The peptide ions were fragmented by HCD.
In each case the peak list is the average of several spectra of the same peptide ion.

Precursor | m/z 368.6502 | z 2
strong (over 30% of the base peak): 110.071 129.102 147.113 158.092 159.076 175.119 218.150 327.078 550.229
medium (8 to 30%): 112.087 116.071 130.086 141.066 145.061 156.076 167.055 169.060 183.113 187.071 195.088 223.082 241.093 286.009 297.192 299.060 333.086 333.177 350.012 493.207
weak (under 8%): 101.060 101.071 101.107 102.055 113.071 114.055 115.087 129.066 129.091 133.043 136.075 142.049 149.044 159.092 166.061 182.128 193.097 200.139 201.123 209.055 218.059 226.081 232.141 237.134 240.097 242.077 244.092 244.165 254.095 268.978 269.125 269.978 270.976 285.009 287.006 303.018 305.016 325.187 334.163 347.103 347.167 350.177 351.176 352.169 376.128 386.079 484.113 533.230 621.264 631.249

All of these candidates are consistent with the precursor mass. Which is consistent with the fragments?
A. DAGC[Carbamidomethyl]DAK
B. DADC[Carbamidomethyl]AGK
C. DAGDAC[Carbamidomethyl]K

Candidate A: DAGC[Carbamidomethyl]DAK. Matched b and y ions by option: 8 for A, 4 for B and 6 for C.

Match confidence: firm, 99%
Peak labels: 101.107 is Imm-K | 129.102 is y1-H2O+ | 130.086 is y1-NH3+ | 133.043 is Imm-C(cam) | 147.113 is y1+ | 159.076 is a2+ | 169.060 is b2-H2O+ | 187.071 is b2+ | 200.139 is y2-H2O+ | 201.123 is y2-NH3+ | 218.150 is y2+ | 226.081 is b3-H2O+ | 244.092 is b3+ | 333.086 is internal-GC[Carbamidomethyl]D | 333.177 is y3+ | 347.103 is internal-C[Carbamidomethyl]DA | 493.207 is y4+ | 550.229 is y5+ | 621.264 is y6+